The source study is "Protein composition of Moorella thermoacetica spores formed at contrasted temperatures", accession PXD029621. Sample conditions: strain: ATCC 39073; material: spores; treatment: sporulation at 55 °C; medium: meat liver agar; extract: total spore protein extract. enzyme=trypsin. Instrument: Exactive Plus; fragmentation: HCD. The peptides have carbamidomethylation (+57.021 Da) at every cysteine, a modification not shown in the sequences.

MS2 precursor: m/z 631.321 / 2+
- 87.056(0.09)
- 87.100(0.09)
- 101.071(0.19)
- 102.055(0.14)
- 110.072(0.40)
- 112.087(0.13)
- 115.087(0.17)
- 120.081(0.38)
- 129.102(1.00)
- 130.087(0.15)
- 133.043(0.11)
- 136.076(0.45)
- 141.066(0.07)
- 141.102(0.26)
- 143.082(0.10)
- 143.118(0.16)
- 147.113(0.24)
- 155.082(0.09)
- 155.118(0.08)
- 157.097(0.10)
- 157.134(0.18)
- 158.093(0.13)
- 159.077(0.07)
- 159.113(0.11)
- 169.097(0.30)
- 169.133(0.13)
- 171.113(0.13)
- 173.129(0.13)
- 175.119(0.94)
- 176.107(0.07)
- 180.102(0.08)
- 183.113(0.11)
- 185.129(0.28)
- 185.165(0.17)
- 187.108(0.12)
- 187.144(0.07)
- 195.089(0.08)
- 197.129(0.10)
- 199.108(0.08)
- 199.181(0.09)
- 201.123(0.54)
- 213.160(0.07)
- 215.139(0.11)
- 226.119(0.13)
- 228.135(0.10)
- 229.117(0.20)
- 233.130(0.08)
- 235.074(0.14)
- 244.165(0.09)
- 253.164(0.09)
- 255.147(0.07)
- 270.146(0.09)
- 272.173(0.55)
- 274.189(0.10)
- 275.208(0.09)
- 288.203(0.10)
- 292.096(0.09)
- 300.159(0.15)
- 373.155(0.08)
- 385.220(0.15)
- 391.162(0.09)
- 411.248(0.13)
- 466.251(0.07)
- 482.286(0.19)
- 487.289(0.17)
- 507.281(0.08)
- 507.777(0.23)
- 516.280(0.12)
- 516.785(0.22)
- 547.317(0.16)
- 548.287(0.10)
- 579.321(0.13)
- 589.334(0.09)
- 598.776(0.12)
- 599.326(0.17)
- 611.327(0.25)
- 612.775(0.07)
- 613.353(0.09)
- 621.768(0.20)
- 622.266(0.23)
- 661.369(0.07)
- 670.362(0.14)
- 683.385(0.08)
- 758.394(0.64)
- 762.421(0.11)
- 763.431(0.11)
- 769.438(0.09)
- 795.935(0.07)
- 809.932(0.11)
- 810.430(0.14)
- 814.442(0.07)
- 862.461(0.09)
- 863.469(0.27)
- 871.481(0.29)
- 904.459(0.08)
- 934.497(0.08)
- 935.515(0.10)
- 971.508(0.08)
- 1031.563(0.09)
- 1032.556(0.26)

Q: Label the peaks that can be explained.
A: 175.119 [y1]; 274.189 [y2]; 411.248 [y3]; 482.286 [y4]; 611.327 [y5]; 758.394 [y6]; 871.481 [y7]; 157.097 [b2]; 391.162 [b4]; 158.093 [y1-NH3]; 226.119 [b3-H2O]; 373.155 [b4-H2O]; 129.102 [a2]; 599.326 [precursor-CH4SO^2+]; 292.096 [internal-GSM(ox)]; 102.055 [Imm-E]; 110.072 [Imm-H]; 112.087 [Imm-R-NH3]; 120.081 [Imm-F]

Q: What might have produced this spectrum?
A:
1. VGSM(ox)IFEAHVR, 99%

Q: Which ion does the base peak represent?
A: Ion a2 is the peak at m/z 129.102: the first 2 residues (VG), charge 1+, minus CO.

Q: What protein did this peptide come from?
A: Copper-sensing transcriptional repressor CsoR (Moth_1674, Q2RHW3), residues 59 to 69.